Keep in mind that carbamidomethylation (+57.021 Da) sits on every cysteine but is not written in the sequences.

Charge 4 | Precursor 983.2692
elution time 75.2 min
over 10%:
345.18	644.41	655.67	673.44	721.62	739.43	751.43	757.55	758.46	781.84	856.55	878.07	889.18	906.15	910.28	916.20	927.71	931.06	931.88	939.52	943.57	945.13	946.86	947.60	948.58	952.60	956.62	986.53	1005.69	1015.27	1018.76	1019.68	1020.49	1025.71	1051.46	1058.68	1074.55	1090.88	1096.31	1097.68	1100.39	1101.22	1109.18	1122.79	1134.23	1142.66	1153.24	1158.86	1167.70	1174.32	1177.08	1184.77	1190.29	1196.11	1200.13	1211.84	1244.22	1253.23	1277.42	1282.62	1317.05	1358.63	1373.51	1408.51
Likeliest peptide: GQQVFLKPDEPPPQPCADSLQDALLSLGAVIDIAGLR picked at isotope +1
Estimated confidence: 90%
Modifications: only the fixed ones
Chemical formula: C174H282N46O55S
Calculated monoisotopic mass: 3928.0404 Da
Share of listed intensity explained: 21%
Order taken from the database: G1-L6, K7-E10, P11-C16, A17-L24, L27-G28, D32-A34, G35-R37
Peak identities: 345.18 (y3); 644.41 (y6); 673.44 (b6); 757.55 (y7); 856.55 (y8); 910.28 (b16^2); 927.71 (y9); 1097.68 (y11); 1142.66 (b10); 1184.77 (y12); 1317.05 (b24^2); 1373.51 (b25^2)

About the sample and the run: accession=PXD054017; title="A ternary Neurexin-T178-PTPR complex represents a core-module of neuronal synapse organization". Organisms in this study: Mus musculus and Rattus norvegicus. Proteolysis: trypsin. Peptide fragmentation: CID. Expect fragment mass errors of up to 0.5 m/z.